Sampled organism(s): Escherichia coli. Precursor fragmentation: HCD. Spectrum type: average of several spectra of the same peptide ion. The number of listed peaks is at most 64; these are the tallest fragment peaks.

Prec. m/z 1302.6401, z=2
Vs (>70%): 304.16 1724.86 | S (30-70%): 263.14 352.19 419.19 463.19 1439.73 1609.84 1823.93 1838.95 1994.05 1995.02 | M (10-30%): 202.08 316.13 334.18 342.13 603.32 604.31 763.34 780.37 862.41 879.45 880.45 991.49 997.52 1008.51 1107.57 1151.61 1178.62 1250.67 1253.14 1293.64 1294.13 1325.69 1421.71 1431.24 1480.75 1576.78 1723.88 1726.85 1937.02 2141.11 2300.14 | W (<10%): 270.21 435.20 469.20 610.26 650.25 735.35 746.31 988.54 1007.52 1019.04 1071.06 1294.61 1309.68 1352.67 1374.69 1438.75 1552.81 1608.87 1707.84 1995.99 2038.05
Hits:
1) NSN(deam)FFGLVDGLNFAVQYLGKN(deam)ER (confidence 0.85)
2) N(deam)SNFFGLVDGLNFAVQYLGKN(deam)ER (confidence 0.15)
The fragments leave the site open.
Formula: C118H174N30O37; Theoretical neutral mass: 2603.2656 Da; Order not shown by the fragments: N1-S2, N3-F4, V8-D9, Q16-L18, G19-K20, E22-R23
Assignments (first sequence): 304.16 y2 | 1609.84 y14 | 419.19 y3 | 1994.05 y18 | 1823.93 y16 | 1439.73 y12 | 1995.02 y18 M+1 | 1293.64 parent-H2O^2 | 604.31 y5 | 1178.62 y10 | 202.08 b2 | 1008.51 y8 | 1294.13 parent-NH3^2 | 334.18 internal YLG | 1107.57 y9 | 763.34 b7-H2O | 2141.11 y19 | 1325.69 y11 | 991.49 y8-NH3 | 1421.71 y12-H2O | 862.41 b8-H2O | 1937.02 y17 | 997.52 y18^2 | 1552.81 y13 | 1294.61 parent-NH3^2 M+1 | 650.25 b6-H2O | 1071.06 y19^2